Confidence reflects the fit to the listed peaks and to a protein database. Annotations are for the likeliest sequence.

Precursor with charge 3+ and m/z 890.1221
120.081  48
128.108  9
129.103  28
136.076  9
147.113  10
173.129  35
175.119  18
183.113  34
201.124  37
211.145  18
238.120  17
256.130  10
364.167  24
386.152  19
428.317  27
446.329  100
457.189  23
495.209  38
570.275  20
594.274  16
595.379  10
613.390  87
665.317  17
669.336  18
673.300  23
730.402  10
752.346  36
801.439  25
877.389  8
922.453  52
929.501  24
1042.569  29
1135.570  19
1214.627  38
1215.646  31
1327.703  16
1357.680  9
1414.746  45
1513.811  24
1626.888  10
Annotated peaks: y1 +R 175.119, y6 730.402, y7 +A 801.439, y8 +Q 929.501, y9 +L 1042.569, y11 +GD 1214.627, y12 +I 1327.703, y13 +S 1414.746, y14 +V 1513.811, y15 +L 1626.888, b2 +VT 201.124, b2-18 183.113, a2 173.129, internal PSA-18 238.120, internal PSA 256.130, internal PC(cam)Q 386.152, internal APC(cam)Q 457.189, internal PC(cam)QAL 570.275, internal PC(cam)QALV 669.336, Imm-F 120.081
Call: VTEPSAPC(cam)QALVSIGDLQATFHGIR isolated at M+1
How sure: moderate, 80%
Next best: VTEPSAPC(cam)Q(deam)ALVSIGDLQATFHGIR, very weak, 5%
The 1 Da shift has two readings: isotope or deamidation.
Organism: Homo sapiens

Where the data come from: Biological source: Homo sapiens. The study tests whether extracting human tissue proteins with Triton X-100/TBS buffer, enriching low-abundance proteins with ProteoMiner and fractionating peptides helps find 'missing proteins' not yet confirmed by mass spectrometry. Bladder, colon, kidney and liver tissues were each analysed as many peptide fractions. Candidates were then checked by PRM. Sample details: material: liver tissue; method: LC-MS/MS, Q Exactive HF. Digest: trypsin. Fragmentation type: HCD.